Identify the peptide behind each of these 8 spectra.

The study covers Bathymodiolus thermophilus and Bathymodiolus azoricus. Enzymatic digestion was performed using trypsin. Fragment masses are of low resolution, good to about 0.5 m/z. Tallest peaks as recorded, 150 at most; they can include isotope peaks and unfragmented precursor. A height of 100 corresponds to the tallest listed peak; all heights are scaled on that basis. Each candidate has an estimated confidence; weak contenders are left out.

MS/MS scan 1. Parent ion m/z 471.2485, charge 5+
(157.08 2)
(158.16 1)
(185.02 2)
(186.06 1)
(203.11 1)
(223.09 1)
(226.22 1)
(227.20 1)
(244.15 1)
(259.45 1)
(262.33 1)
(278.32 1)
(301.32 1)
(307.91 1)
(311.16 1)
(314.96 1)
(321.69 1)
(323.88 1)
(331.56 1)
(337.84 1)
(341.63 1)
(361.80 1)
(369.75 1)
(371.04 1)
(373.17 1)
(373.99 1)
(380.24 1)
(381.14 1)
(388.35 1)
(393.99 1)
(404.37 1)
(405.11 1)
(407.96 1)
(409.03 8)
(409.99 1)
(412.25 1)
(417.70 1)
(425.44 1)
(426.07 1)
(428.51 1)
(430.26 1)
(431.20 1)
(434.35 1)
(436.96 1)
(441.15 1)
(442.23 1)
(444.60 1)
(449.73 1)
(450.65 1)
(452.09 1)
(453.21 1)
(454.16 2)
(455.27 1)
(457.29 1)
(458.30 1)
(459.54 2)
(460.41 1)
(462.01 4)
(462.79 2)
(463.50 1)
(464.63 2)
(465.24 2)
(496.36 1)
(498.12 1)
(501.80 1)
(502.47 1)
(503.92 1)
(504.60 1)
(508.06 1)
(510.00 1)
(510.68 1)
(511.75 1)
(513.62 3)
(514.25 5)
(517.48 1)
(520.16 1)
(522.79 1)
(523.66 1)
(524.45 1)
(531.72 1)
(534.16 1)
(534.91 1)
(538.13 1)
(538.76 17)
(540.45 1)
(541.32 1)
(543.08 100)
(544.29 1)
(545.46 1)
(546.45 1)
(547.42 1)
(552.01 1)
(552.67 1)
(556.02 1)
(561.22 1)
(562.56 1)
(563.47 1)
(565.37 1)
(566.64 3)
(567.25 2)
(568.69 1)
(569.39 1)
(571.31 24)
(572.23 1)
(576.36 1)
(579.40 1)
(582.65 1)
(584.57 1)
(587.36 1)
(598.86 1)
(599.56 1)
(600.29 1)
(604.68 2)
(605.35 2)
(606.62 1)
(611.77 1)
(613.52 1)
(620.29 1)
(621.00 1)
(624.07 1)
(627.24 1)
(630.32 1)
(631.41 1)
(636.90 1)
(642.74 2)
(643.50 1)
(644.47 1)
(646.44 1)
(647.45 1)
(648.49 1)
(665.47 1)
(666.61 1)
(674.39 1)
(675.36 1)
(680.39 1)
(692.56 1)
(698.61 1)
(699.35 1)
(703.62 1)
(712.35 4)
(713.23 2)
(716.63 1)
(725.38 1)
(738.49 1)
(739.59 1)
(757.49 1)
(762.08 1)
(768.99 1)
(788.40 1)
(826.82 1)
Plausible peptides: {"ALDKLTGDNHDQDIGIEITKR": "90%"}
Elemental formula: C99H166N30O36
Calculated mass: 2351.2081 Da
Precursor mass error: -0.8 ppm
Intensity explained: 15%
Fragment ions:
b2 185.02
y7++ 409.03
y15+++ 571.31
y16+++ 604.68
b13++ 712.35

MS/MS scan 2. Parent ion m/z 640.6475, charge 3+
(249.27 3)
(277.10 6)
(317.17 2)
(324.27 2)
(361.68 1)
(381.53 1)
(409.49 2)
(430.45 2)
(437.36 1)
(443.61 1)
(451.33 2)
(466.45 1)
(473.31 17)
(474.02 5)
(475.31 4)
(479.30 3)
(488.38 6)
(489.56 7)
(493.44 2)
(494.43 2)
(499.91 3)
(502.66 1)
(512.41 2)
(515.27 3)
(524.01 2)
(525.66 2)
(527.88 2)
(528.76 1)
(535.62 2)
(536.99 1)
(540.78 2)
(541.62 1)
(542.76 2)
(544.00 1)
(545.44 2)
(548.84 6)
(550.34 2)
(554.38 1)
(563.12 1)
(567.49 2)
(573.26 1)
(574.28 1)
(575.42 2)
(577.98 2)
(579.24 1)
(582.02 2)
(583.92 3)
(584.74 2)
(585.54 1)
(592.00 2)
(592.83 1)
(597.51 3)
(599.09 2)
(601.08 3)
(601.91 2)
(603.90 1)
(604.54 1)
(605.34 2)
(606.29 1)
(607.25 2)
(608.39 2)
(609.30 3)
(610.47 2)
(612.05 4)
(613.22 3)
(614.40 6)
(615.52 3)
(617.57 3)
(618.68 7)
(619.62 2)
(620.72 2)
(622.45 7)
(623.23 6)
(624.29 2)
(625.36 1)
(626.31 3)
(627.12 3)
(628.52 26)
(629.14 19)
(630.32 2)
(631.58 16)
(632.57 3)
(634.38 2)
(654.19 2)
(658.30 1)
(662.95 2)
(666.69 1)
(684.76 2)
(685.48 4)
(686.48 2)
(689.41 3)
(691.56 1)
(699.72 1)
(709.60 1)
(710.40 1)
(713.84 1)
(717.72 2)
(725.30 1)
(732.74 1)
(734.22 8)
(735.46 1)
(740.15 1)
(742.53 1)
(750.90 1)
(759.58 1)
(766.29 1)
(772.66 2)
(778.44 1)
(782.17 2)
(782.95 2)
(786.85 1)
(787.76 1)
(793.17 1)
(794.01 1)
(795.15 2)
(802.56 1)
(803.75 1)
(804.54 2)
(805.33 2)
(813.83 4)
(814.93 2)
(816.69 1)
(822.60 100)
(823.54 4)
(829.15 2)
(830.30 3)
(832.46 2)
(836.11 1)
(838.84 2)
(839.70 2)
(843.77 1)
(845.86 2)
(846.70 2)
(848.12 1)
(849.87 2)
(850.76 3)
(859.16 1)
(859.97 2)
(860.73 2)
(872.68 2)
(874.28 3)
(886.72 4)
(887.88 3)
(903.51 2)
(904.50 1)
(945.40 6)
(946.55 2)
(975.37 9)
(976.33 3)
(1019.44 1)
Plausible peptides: {"LYPEHFSTPYAYYLR": "95%"}
Elemental formula: C94H126N20O24
Calculated mass: 1918.9254 Da
Precursor mass error: -2.5 ppm
Intensity explained: 29%
Fragment ions:
b2 277.10
y7++ 473.31
y13++ 822.60
b7 874.28
y7 945.40
y7 M+1 946.55
b8 975.37
b8 M+1 976.33

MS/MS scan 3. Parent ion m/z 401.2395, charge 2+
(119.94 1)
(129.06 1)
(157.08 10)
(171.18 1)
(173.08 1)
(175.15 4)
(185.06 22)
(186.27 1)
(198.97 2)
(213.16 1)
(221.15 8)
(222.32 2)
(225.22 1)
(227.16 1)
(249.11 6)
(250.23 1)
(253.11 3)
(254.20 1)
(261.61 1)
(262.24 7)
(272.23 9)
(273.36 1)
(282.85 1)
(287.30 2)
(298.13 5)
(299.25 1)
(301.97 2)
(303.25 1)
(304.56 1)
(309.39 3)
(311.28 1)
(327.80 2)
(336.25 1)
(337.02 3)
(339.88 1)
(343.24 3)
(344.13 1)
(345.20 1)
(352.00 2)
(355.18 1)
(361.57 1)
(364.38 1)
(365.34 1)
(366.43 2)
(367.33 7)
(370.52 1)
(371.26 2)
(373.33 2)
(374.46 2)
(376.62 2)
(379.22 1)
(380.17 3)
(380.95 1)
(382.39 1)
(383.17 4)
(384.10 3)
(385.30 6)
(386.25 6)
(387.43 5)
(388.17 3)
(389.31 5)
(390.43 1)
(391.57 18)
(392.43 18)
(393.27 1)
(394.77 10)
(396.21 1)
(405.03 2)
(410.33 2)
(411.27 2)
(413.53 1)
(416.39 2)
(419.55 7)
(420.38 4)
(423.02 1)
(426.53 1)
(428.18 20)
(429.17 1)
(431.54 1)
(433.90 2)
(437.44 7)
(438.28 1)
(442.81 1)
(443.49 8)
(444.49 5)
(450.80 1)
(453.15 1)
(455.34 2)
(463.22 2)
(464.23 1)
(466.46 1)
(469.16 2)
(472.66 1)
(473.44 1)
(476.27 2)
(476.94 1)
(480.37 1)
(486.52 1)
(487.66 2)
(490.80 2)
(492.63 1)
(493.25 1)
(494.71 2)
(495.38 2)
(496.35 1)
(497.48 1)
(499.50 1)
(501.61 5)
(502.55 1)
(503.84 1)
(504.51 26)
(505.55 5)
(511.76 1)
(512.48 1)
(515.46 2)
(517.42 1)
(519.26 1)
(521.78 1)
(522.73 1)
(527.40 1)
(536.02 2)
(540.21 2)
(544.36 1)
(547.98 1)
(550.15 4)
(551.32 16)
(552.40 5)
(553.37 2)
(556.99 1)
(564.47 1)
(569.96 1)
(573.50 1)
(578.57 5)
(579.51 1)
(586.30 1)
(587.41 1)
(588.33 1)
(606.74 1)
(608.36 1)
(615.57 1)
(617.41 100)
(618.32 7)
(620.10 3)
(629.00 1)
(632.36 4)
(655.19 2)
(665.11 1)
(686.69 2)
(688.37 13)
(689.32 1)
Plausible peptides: {"IALIEDK": "95%"}
Elemental formula: C36H64N8O12
Calculated mass: 800.4644 Da
Precursor mass error: +0.1 ppm
Intensity explained: 38%
Fragment ions:
a2 157.08
b2 185.06
y2 262.24
prec-H2O++ 392.43
y4 504.51
y4 M+1 505.55
y5 617.41
y5 M+1 618.32
y6 688.37
y6 M+1 689.32

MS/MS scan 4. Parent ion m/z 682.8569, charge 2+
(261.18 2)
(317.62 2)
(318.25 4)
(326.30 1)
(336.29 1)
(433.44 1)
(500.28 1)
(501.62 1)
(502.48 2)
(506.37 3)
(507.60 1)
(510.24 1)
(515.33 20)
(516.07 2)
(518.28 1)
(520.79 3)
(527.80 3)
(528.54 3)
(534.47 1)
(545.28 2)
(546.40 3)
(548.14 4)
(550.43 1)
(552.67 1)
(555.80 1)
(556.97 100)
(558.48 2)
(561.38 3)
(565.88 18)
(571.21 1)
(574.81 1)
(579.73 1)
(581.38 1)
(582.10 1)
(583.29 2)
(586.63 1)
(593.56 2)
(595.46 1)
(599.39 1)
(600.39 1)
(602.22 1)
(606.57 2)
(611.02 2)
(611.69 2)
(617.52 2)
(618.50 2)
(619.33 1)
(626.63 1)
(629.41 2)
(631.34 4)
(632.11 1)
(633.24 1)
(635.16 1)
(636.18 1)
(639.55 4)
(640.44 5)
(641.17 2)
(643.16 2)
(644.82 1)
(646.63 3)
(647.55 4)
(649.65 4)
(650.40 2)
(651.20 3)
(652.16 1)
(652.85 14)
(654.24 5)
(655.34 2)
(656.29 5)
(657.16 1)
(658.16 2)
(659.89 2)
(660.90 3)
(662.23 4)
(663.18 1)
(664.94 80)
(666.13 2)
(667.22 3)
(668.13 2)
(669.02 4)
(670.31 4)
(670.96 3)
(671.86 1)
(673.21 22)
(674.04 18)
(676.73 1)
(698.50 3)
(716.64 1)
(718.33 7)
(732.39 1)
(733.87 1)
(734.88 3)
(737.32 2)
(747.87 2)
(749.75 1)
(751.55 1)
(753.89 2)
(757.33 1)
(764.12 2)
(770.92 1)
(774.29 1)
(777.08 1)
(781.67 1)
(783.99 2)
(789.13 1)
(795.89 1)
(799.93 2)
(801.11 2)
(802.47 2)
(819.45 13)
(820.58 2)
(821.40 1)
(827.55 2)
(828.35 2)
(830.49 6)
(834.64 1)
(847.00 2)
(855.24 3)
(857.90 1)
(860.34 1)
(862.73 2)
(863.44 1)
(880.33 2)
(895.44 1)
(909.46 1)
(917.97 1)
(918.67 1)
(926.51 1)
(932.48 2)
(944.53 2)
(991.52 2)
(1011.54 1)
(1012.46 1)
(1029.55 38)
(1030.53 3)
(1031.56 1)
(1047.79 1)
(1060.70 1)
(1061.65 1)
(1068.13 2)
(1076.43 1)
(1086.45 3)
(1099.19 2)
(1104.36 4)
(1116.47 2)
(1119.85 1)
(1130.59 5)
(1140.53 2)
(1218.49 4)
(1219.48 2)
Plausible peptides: {"FSTPLTSEQINK": "99%"}
Elemental formula: C60H97N15O21
Calculated mass: 1363.6983 Da
Precursor mass error: +0.7 ppm
Intensity explained: 38%
Fragment ions:
y2 261.18
b3-H2O 318.25
y9++ 515.33
b5 546.40
y10-H2O++ 556.97
y10++ 565.88
y5 631.34
y6 718.33
y7-NH3 802.47
y7 819.45
y7 M+1 820.58
y9 1029.55
y9 M+1 1030.53
b10-H2O 1086.45
y10 1130.59
b11 1218.49
b11 M+1 1219.48

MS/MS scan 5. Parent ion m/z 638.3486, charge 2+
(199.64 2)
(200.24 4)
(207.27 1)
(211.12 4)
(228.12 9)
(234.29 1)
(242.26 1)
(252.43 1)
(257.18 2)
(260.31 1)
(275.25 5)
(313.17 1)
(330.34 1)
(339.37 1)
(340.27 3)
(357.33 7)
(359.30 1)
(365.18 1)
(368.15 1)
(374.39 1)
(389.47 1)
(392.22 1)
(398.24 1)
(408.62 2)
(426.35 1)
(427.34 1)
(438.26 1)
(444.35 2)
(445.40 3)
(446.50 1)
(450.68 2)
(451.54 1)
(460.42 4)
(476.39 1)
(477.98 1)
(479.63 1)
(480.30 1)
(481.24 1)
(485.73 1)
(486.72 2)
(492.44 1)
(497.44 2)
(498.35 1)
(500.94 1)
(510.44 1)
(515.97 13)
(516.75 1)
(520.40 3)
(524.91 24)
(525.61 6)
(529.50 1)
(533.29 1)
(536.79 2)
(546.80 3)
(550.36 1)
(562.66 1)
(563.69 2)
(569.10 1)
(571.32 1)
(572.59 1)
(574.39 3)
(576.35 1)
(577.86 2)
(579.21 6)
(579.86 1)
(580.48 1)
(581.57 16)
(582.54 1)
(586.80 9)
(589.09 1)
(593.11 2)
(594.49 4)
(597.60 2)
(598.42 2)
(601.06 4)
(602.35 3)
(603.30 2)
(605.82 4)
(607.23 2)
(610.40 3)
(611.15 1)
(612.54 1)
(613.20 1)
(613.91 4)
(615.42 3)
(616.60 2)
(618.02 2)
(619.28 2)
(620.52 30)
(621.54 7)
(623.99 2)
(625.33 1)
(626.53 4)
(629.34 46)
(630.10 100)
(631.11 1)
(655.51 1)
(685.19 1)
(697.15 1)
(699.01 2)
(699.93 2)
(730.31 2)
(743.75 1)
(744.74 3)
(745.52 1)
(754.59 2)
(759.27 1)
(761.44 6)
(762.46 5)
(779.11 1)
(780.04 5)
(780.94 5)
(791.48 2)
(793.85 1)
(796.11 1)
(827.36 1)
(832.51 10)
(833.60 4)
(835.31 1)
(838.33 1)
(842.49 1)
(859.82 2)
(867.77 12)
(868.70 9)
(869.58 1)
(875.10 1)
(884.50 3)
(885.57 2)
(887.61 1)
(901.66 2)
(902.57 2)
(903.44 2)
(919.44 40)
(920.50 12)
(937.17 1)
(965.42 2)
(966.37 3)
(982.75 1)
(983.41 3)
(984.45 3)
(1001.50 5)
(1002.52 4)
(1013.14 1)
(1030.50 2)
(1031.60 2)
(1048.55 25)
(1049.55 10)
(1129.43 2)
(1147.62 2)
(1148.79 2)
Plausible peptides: {"NLESAQSTAVKK": "99%"}
Elemental formula: C53H94N16O20
Calculated mass: 1274.6830 Da
Precursor mass error: -0.3 ppm
Intensity explained: 39%
Fragment ions:
b2-NH3 211.12
b2 228.12
y2 275.25
b3-NH3 340.27
b4 444.35
y4 445.40
y4 M+1 446.50
y10-H2O++ 515.97
y10++ 524.91
y11++ 581.57
y6-H2O 615.42
prec-H2O++ 629.34
y7 761.44
y8 832.51
y8 M+1 833.60
b9-H2O 884.50
y9 919.44
y9 M+1 920.50
b10-H2O 983.41
b10-NH3 984.45
b10 1001.50
y10-H2O 1030.50
y10 1048.55
y10 M+1 1049.55

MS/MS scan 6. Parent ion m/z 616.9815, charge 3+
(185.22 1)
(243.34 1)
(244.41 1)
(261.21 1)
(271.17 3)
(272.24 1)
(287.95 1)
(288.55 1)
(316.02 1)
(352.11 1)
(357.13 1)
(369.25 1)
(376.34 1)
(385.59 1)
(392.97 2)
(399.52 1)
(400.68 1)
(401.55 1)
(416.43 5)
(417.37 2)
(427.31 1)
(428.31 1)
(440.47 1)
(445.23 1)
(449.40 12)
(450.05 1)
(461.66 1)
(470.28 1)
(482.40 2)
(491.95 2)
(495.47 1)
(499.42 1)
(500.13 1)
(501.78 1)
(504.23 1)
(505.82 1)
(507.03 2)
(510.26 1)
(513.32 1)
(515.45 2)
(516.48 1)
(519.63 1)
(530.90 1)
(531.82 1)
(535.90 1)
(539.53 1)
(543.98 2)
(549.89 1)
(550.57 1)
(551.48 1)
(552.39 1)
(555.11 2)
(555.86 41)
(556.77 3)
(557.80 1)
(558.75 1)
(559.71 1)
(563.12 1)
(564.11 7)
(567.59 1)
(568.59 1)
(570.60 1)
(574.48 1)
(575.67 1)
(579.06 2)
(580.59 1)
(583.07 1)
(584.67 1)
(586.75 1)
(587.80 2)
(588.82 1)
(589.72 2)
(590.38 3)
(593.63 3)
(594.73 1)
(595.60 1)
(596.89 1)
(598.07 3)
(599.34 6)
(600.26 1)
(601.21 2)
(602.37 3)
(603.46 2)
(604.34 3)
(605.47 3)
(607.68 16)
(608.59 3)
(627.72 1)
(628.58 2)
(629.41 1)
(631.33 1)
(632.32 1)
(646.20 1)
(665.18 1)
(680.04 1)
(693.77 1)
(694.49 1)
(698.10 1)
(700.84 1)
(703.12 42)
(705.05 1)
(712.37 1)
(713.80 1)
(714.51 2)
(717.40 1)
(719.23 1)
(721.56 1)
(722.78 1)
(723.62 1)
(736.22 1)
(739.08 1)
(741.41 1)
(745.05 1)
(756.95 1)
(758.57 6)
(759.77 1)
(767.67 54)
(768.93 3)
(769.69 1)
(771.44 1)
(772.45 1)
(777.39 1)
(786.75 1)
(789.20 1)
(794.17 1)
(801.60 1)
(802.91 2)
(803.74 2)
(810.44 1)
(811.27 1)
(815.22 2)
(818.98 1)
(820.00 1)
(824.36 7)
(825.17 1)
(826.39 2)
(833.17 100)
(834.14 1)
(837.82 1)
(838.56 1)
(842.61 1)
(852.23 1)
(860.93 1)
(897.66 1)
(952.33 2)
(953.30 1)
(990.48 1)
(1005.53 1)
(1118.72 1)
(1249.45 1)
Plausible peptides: {"ALMEYDNDLRPDLRK": "99%"}
Elemental formula: C79H129N23O26S
Calculated mass: 1847.9200 Da
Precursor mass error: +1.5 ppm
Intensity explained: 62%
Fragment ions:
y3 416.43
y3 M+1 417.37
y7++ 449.40
y9-H2O++ 555.11
y13+++ 555.86
y9++ 564.11
b5-H2O 590.38
y14+++ 593.63
b10-H2O++ 602.37
y11++ 703.12
y12-H2O++ 758.57
y12++ 767.67
y13++ 833.17
b8 952.33
b8 M+1 953.30

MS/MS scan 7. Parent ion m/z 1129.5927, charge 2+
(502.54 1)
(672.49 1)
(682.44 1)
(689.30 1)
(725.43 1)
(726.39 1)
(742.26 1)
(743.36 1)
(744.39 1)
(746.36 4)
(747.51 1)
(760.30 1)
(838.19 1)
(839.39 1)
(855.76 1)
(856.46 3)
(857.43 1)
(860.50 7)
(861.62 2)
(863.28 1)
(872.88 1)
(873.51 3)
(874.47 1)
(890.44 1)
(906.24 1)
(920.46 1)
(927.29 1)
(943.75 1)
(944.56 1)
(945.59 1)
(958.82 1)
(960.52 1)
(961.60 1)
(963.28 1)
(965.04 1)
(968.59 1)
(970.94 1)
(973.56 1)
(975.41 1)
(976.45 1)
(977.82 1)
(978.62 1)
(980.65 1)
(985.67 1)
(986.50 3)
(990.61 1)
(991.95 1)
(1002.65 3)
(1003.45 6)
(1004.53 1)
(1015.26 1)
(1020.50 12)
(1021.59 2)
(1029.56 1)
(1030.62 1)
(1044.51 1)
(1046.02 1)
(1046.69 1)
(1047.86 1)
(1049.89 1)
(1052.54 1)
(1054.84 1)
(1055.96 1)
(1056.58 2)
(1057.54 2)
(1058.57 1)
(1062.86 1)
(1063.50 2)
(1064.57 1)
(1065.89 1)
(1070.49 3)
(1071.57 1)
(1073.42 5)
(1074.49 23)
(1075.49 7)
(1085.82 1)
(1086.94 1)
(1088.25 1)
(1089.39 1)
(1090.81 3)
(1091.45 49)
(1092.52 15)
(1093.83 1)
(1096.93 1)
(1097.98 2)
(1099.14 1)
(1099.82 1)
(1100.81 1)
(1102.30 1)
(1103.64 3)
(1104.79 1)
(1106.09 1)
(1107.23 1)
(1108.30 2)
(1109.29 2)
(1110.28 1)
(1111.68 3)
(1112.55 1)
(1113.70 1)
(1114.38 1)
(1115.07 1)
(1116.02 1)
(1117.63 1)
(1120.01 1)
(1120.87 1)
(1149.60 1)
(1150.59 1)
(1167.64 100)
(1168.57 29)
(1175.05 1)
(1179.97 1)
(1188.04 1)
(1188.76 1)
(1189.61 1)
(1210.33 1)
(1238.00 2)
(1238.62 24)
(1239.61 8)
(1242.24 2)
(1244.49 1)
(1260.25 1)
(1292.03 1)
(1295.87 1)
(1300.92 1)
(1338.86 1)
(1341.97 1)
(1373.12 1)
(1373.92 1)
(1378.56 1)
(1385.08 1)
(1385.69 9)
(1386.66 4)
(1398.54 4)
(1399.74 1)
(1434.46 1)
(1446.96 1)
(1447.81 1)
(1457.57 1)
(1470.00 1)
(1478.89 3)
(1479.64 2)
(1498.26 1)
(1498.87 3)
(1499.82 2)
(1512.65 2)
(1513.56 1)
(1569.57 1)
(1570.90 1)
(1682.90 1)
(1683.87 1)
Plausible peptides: {"GNFQELALFAPPINPM[Oxidation]DLVR": "90%"}
Elemental formula: C103H160N26O29S
Calculated mass: 2257.1565 Da
Precursor mass error: +6.3 ppm
Intensity explained: 78%
Fragment ions:
y6 746.36
y6 M+1 747.51
b8-NH3 856.46
b8-NH3 M+1 857.43
y7 860.50
y7 M+1 861.62
b8 873.51
b8 M+1 874.47
b9-H2O 1002.65
b9-NH3 1003.45
b9-NH3 M+1 1004.53
b9 1020.50
b9 M+1 1021.59
y9 1070.49
y9 M+1 1071.57
b10-H2O 1073.42
b10-NH3 1074.49
b10-NH3 M+1 1075.49
b10 1091.45
b10 M+1 1092.52
y10 1167.64
y10 M+1 1168.57
y11 1238.62
y11 M+1 1239.61
y12 1385.69
y12 M+1 1386.66
b13 1398.54
b13 M+1 1399.74
y13 1498.87
y13 M+1 1499.82
b14 1512.65
b14 M+1 1513.56

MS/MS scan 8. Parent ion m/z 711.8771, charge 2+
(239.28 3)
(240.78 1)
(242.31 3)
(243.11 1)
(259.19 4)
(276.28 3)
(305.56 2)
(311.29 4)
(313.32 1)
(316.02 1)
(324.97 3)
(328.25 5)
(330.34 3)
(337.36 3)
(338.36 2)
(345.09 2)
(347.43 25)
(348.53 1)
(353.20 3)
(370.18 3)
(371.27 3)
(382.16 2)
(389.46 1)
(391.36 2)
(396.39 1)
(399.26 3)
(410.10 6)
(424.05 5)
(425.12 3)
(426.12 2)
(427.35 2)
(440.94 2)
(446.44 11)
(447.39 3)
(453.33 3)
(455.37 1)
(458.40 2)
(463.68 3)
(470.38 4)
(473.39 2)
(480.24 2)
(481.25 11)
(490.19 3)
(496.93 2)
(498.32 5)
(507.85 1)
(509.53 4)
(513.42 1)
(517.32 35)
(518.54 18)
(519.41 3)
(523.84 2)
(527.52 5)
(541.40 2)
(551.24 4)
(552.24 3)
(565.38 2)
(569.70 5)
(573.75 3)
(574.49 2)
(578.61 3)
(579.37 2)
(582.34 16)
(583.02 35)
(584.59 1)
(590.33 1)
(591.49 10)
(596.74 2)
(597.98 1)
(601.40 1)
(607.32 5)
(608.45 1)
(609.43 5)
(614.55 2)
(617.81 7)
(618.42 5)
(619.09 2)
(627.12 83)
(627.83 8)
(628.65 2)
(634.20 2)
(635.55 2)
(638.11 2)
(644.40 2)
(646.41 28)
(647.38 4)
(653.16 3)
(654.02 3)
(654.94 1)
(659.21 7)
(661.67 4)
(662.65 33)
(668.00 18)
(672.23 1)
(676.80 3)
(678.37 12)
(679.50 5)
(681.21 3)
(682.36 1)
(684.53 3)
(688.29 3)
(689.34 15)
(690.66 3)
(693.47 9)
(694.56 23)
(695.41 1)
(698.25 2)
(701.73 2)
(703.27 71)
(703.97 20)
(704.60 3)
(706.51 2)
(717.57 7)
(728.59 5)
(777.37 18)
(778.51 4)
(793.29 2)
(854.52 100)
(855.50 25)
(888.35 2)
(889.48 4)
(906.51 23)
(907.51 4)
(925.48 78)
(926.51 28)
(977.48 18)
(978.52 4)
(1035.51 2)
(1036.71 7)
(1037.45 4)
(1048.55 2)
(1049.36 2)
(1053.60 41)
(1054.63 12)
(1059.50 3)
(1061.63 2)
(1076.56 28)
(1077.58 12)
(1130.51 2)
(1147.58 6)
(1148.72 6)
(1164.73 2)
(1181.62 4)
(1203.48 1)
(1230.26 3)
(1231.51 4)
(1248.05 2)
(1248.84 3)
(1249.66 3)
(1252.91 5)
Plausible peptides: {"VAAQQAHAEAVATR": "99%"}
Elemental formula: C59H99N21O20
Calculated mass: 1421.7375 Da
Precursor mass error: +1.5 ppm
Intensity explained: 67%
Fragment ions:
b3 242.31
y2-NH3 259.19
y2 276.28
y3 347.43
b4-NH3 353.20
b4 370.18
y4 446.44
y4 M+1 447.39
a5 470.38
b5-NH3 481.25
b5 498.32
y5 517.32
b6-H2O 551.24
y11-H2O++ 582.34
y11++ 591.49
y12++ 627.12
y6 646.41
y6 M+1 647.38
y13++ 662.65
a7 678.37
b7-H2O 688.29
b7-NH3 689.34
prec-H2O++ 703.27
b8 777.37
b8 M+1 778.51
y8 854.52
y8 M+1 855.50
b9-NH3 889.48
b9 906.51
y9 925.48
y9 M+1 926.51
b10 977.48
b10 M+1 978.52
y10-H2O 1035.51
y10 1053.60
y10 M+1 1054.63
b11-NH3 1059.50
b11 1076.56
b11 M+1 1077.58
b12-NH3 1130.51
b12 1147.58
b12 M+1 1148.72
y11 1181.62